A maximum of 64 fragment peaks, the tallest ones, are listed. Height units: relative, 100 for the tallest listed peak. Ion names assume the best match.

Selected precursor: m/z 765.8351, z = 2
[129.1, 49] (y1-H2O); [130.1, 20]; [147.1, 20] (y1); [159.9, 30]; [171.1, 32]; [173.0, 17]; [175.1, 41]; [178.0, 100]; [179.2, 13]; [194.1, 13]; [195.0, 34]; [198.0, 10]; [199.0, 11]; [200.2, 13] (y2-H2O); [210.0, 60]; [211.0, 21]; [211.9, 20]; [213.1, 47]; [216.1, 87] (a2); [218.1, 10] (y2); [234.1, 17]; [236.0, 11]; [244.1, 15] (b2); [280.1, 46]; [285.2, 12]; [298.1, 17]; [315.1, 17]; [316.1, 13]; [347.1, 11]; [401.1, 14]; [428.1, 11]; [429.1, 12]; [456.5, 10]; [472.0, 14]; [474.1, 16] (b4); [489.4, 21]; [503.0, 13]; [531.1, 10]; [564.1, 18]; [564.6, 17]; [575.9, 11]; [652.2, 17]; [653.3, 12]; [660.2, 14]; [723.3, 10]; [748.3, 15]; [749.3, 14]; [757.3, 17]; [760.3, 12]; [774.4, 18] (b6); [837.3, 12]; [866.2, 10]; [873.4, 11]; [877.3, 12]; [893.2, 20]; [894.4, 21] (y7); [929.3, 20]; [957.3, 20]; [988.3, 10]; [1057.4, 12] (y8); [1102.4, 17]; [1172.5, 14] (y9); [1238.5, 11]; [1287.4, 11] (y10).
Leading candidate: (cam)-SVDDYHEC(cam)HLAK [tentative]
Measured neutral mass: 1529.656 Da

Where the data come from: The digesting enzyme was trypsin. MS/MS fragmentation: HCD. The fragment scans are low resolution (about ±0.5 m/z).